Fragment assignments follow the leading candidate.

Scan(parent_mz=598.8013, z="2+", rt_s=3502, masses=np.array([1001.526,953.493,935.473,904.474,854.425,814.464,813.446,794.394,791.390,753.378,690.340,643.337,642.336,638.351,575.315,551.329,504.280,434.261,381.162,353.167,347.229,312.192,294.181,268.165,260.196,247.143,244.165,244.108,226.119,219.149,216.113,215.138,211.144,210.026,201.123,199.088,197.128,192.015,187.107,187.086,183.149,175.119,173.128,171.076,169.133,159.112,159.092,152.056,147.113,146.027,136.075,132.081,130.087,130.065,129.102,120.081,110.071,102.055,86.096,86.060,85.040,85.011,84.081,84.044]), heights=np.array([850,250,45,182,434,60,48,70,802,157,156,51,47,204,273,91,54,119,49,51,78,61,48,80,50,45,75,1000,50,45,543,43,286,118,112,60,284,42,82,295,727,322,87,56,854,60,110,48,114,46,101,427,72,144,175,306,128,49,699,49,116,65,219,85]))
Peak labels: {"y1": 147.113, "y2": 260.196, "y3": 347.229, "y4": 434.261, "y6": 638.351, "y7": 753.378, "y8": 854.425, "y9": 953.493, "b2": 244.108, "y1-H2O": 129.102, "y1-NH3": 130.087, "a2": 216.113, "imm K-NH3": 84.081, "imm L/I": 86.096, "imm F": 120.081, "imm W": 159.092}
Best hit: GWVTDGFSSLK (99%)
PTMs: none | Matched intensity: 36% | Backbone bonds with an ion: 8 of 10 | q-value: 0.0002 | From protein: Apolipoprotein C-III (APOC3, P02656)

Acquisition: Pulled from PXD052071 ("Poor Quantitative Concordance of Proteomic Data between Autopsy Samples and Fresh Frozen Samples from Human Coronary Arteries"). The sample was obtained from Homo sapiens. Sample conditions: material: left anterior descending coronary artery, distal segment. Cleaved with trypsin. Instrument: Q Exactive HF; fragmentation: HCD.